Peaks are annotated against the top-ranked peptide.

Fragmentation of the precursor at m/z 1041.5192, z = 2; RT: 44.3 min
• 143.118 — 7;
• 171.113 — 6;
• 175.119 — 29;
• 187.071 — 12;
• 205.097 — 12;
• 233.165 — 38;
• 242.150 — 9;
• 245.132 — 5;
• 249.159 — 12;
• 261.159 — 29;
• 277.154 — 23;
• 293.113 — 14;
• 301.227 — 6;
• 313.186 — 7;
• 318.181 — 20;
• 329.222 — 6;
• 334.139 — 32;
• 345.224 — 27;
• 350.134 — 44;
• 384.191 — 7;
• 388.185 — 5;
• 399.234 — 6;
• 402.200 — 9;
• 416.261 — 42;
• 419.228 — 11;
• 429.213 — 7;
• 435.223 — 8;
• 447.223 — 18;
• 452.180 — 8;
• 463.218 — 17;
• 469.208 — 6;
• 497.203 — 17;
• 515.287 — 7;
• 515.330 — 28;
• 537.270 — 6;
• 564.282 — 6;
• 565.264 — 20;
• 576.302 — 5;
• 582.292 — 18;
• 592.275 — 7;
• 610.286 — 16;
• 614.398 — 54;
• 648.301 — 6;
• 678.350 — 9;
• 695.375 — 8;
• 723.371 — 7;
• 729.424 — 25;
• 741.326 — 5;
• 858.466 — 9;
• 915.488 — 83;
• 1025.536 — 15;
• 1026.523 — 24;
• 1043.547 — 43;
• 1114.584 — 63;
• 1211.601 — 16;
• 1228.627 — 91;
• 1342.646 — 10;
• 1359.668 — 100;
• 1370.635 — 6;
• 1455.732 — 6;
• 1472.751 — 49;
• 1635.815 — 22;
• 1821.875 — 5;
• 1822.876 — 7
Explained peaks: 143.12 internal VA-CO; 171.11 internal VA; 175.12 y(1); 187.07 internal GE; 205.10 internal FG; 233.17 a(2); 242.15 internal AGI; 245.13 internal LM; 249.16 internal YL-CO; 261.16 b(2); 277.15 internal YL; 293.11 internal EY; 318.18 b(3); 334.14 internal FGE; 345.22 y(3); 350.13 internal GEY; 399.23 y(4)-NH3; 416.26 y(4); 419.23 a(4); 429.21 b(4)-H2O; 447.22 b(4); 463.22 internal GEYL; 497.20 internal FGEY; 515.33 y(5); 582.29 a(5); 592.28 b(5)-H2O; 610.29 b(5); 614.40 y(6); 695.38 a(6); 723.37 b(6); 729.42 y(7); 858.47 y(8); 915.49 y(9); 1025.54 y(10)-H2O; 1026.52 y(10)-NH3; 1043.55 y(10); 1114.58 y(11); 1211.60 y(12)-NH3; 1228.63 y(12); 1342.65 y(13)-NH3; 1359.67 y(13); 1455.73 y(14)-NH3; 1472.75 y(14); 1635.82 y(15); 1821.88 y(17); 1822.88 y(17) M+1
Proposed sequence: LFGEYLMNAQGEDVVAGIR
Chance of being right: 99%
Modified residues: none | Elemental formula: C92H144N24O29S | Calculated monoisotopic mass: 2081.0252 Da | Matched intensity: 90% | Cleavages seen: 16 of 18 | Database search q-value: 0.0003 | Neutral mass: 2081.024 Da | Residues the ladder does not order: L1-F2, G17-I18

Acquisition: Protease: trypsin. Instrument = Q Exactive; fragmentation = HCD.